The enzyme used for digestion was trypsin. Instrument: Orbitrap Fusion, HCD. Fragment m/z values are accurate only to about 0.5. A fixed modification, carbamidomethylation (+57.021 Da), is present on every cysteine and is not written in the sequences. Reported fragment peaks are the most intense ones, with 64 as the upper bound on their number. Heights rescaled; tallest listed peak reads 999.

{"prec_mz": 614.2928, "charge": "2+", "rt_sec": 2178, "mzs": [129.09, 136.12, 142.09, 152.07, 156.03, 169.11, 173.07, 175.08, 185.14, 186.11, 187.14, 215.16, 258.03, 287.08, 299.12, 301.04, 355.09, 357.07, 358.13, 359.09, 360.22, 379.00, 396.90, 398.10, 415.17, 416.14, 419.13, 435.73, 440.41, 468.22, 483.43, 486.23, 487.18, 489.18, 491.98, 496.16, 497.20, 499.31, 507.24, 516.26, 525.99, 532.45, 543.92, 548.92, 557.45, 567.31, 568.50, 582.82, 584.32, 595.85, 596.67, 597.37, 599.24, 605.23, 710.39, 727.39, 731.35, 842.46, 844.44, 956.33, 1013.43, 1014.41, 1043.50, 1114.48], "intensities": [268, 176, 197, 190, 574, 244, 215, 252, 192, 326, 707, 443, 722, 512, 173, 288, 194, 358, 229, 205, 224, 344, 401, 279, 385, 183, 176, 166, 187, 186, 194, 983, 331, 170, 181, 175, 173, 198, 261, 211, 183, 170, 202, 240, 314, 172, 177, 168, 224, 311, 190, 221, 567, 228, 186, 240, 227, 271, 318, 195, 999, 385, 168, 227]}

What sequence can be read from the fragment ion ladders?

The precursor, m/z 614.2928 with charge state 2+, has neutral mass 1226.571 Da.

y ladder, read from the C-terminal end, beginning with water plus a proton (19.018):
y1 156.03: +137.01 = H
y2 287.08: +131.05 = M
y3 415.17: +128.09 = K/Q
y4 486.23: +71.06 = A
y5 599.24: +113.01 = L/I
y6 727.39: +128.15 = K/Q
y7 842.46: +115.07 = D
y8 956.33: +113.87 = N
y9 1013.43: +57.10 = G
y10 1114.48: +101.05 = T
From the last y ion up to MH+: 113.10 = L/I

The matched sequence, LTGNDQIAQMH, has a theoretical mass of 1226.571 Da. Telling L from I or K from Q takes more than these masses.

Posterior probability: 0.99
Fragment matches: 1013.43: y9, 486.23: y4, 187.14: a2, 156.03: y1, 599.24: y5, 287.08: y2, 215.16: b2, 415.17: y3, 1014.41: y9 M+1, 487.18: y4 M+1, 842.46: y7, 507.24: y9(2+), 727.39: y6, 605.23: prec-H2O(2+), 1114.48: y10, 956.33: y8, 468.22: y4-H2O